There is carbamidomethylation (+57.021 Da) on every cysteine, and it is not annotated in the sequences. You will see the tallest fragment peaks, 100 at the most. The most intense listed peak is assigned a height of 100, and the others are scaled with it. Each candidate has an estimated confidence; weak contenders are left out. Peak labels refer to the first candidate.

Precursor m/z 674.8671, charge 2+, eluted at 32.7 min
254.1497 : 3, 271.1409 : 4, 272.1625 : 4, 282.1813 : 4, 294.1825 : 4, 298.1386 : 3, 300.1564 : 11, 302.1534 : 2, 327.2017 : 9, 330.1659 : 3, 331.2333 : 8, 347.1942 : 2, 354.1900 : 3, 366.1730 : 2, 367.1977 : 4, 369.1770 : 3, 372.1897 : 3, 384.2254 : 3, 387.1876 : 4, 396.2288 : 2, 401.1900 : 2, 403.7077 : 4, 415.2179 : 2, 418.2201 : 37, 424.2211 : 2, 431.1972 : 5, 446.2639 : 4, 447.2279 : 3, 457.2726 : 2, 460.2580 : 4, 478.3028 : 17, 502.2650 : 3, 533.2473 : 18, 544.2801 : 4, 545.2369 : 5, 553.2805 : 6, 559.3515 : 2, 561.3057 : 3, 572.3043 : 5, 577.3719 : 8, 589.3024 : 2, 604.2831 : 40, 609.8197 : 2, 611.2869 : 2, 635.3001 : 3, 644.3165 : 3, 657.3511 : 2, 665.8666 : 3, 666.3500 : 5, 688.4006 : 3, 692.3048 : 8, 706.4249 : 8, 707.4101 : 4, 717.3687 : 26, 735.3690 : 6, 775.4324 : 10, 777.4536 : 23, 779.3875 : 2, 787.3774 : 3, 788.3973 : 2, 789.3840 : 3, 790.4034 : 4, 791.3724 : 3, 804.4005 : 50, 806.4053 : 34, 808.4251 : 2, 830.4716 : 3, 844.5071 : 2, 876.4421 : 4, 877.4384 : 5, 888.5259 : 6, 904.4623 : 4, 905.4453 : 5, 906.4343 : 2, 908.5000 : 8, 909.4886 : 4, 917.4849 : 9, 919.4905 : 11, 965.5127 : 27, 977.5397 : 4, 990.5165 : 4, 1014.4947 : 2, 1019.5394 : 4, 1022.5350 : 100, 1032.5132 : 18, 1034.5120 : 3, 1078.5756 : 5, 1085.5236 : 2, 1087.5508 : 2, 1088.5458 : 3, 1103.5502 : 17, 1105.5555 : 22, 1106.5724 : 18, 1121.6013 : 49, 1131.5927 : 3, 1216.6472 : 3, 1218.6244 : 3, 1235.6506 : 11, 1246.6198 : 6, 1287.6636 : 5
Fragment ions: internal NVG 271.1409; internal AEV 300.1564; b3 327.2017; y3 331.2333; b4-NH3 367.1977; b4 384.2254; b5-NH3 424.2211; internal MAEV 431.1972; internal AEVF 447.2279; y4 478.3028; y11++ 561.3057; y5 577.3719; y12-NH3++ 609.8197; p-H2O++ 665.8666; p-NH3++ 666.3500; y6-H2O 688.4006; y6 706.4249; y7 777.4536; y8 908.5000; y9 965.5127; y10 1022.5350; y11 1121.6013; b11 1131.5927; y12-NH3 1218.6244; y12 1235.6506
First choice: INVGGMAEVFIAK [99%]
Mods: none
Monoisotopic mass: 1347.7221 Da
Precursor mass error: -1.8 ppm
Cleavages seen: 11 of 12
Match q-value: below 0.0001
Protein: Serine/threonine protein kinase (MXAN_4700, Q1D3A7)
Residues the ladder does not order: A12-K13

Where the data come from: The sample derives from Myxococcus xanthus DK 1622. The sample: strain: DK1622 background; material: cells. enzyme=trypsin. Peptides were fragmented with HCD and the spectra were recorded on Orbitrap Exploris 480.